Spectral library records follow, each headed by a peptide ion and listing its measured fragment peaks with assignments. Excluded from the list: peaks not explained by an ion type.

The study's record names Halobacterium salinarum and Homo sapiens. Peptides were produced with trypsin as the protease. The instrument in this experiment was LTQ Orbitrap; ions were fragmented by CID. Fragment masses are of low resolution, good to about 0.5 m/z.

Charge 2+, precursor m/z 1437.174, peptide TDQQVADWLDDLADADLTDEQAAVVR
(515.38 5) "y5+"; (572.28 5) "b5+"; (643.32 14) "y6+"; (754.37 4) "y7-H2O+"; (758.38 6) "b7+";
(772.28 13) "y7+"; (887.44 27) "y8+"; (888.44 5) "y8+ 13C"; (926.20 7) "b8-H2O+"; (944.16 16) "b8+";
(988.39 47) "y9+"; (1039.22 7) "b9-H2O+"; (1057.43 22) "b9+"; (1101.47 41) "y10+"; (1102.59 7) "y10+ 13C";
(1172.21 9) "b10+"; (1216.46 57) "y11+"; (1217.51 10) "y11+ 13C"; (1287.53 58) "y12+"; (1288.42 11) "y12+ 13C";
(1329.02 11) "y24++"; (1382.42 16) "b12-H2O+"; (1400.42 30) "b12+"; (1401.31 4) "b12+ 13C"; (1402.52 100) "y13+";
(1403.63 15) "y13+ 13C"; (1453.37 7) "b13-H2O+"; (1454.30 5) "b13-H2O+ 13C"; (1471.48 34) "b13+"; (1472.46 8) "b13+ 13C";
(1473.59 59) "y14+"; (1474.57 14) "y14+ 13C"; (1586.44 51) "b14+ or y15+"; (1639.54 15) "b15-H2O+"; (1657.46 28) "b15+";
(1658.47 9) "b15+ 13C"; (1701.67 32) "y16+"; (1702.79 9) "y16+ 13C"; (1754.56 4) "b16-H2O+"; (1816.66 45) "y17+";
(1817.57 12) "y17+ 13C"; (1867.54 6) "b17-H2O+"; (1885.58 16) "b17+"; (1886.52 6) "b17+ 13C"; (1929.64 23) "y18+";
(1968.72 7) "b18-H2O+"; (1986.58 11) "b18+"
Assignment confidence: very strong

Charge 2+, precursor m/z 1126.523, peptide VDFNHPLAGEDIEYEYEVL
(815.25 3) "y6+"; (823.32 4) "b7+"; (824.27 2) "b7+ 13C"; (894.31 3) "b8+"; (944.24 2) "y7+";
(946.77 10) "b16++"; (1002.46 9) "b17-H2O++"; (1011.59 100) "b17++"; (1052.37 17) "a10+"; (1060.87 99) "b18++";
(1080.27 2) "b10+"; (1308.44 6) "b12+"; (1309.48 3) "b12+ 13C"; (1437.46 9) "b13+"; (1438.43 5) "b13+ 13C";
(1600.42 6) "b14+"; (1601.56 6) "b14+ 13C"; (1729.62 10) "b15+"; (1730.58 11) "b15+ 13C"; (1892.61 6) "b16+";
(1893.58 4) "b16+ 13C"
Assignment confidence: very strong

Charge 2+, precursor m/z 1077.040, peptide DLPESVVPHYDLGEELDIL
(623.15 7) "b6-H2O+"; (624.23 1) "b6-H2O+ 13C"; (641.33 4) "b6+"; (722.13 4) "b7-H2O+"; (740.19 10) "b7+";
(741.23 2) "b7+ 13C"; (840.80 8) "b15++ or y15-H2O++"; (897.42 10) "b16++"; (901.26 2) "y8+"; (954.82 32) "b17++";
(962.93 50) "y17++"; (1002.37 26) "b18-H2O++"; (1011.39 100) "b18++"; (1019.25 2) "y18++"; (1137.35 2) "b10+";
(1365.52 6) "b12+"; (1366.47 1) "b12+ 13C"; (1395.51 2) "y12-H2O+"; (1413.43 29) "y12+"; (1422.47 2) "b13+";
(1512.55 18) "y13+"; (1513.56 6) "y13+ 13C"; (1551.55 8) "b14+"; (1552.65 3) "b14+ 13C"; (1680.56 5) "b15+";
(1698.56 2) "y15+"; (1908.70 2) "b17+"
Assignment confidence: very strong

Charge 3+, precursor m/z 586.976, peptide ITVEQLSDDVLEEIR
(175.04 4) "y1+"; (288.14 10) "y2+"; (330.12 19) "y5++"; (417.20 31) "y3+"; (418.34 2) "y3+ 13C";
(443.08 4) "b4+"; (501.15 6) "b9++"; (528.16 4) "y4-H2O+"; (538.16 9) "y9++"; (541.89 3) "b10-H2O++";
(546.25 100) "y4+"; (547.35 9) "y4+ 13C"; (550.70 67) "b10++"; (553.13 2) "b5-H2O+"; (571.20 7) "b5+";
(598.32 2) "b11-H2O++"; (607.09 34) "b11++"; (641.36 6) "y5-H2O+"; (658.75 6) "y11++"; (659.28 96) "y5+";
(660.35 16) "y5+ 13C"; (662.89 2) "b12-H2O++"; (671.68 14) "b12++"; (684.18 18) "b6+"; (685.15 3) "b6+ 13C";
(727.24 2) "b13-H2O++"; (736.21 19) "b13++"; (758.44 3) "y6+"; (792.73 28) "b14++"; (1001.25 38) "b9+";
(1002.26 10) "b9+ 13C"; (1100.32 48) "b10+"; (1101.28 12) "b10+ 13C"; (1471.56 2) "b13+"
Assignment confidence: very strong

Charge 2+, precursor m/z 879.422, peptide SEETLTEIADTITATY
(282.99 15) "y2+"; (447.09 43) "b4+"; (559.90 26) "b5+"; (762.18 25) "a7+"; (790.15 40) "b7+";
(855.24 70) "y8+"; (903.18 99) "b8+"; (950.31 19) "y9-H2O+"; (968.28 68) "y9+"; (974.22 100) "b9+";
(1079.33 20) "y10-H2O+"; (1097.18 45) "y10+"; (1190.39 17) "b11+"; (1198.28 31) "y11+"; (1303.38 87) "b12+"
Assignment confidence: very strong